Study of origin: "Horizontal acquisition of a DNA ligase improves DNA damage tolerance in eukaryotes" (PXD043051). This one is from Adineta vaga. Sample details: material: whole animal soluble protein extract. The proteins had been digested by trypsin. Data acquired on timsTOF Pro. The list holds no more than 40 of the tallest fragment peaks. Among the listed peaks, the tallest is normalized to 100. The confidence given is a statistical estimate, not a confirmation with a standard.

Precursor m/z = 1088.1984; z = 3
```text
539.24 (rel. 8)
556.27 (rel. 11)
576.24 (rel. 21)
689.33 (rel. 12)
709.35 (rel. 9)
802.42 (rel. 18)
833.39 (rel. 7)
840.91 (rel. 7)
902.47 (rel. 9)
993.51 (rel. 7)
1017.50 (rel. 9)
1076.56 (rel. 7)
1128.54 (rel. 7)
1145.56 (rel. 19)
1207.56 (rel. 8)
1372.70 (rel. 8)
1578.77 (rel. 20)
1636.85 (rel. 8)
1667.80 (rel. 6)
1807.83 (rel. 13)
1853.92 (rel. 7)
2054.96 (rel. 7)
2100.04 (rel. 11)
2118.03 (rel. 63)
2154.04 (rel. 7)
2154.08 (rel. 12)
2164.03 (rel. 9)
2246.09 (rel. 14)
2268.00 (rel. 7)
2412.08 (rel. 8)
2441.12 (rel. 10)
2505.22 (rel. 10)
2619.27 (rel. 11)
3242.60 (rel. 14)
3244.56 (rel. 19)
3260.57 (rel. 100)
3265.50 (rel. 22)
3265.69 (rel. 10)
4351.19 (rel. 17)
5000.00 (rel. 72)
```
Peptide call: DLQQASNFLQPNLNTPDIGDMFANIFGGPK, 60% or something unlisted, 40%
Precursor neutral mass: 3261.573 Da
Explained peaks: 1578.77 -> y15; 2118.03 -> y20; 2246.09 -> y21; 556.27 -> b5; 1017.50 -> b9; 1145.56 -> b10; 2100.04 -> y20-H2O; 539.24 -> b5-NH3; 1128.54 -> b10-NH3; 1667.80 -> b15-NH3; 2164.03 -> b20-H2O
Another precursor seems to contribute: NYDGDVQSDIVAQGYGSLGLMSSVLIC[+57.0215]PDGK (3+), giving 576.24 -> y5; 689.33 -> y6; 802.42 -> y7; 1853.92 -> y18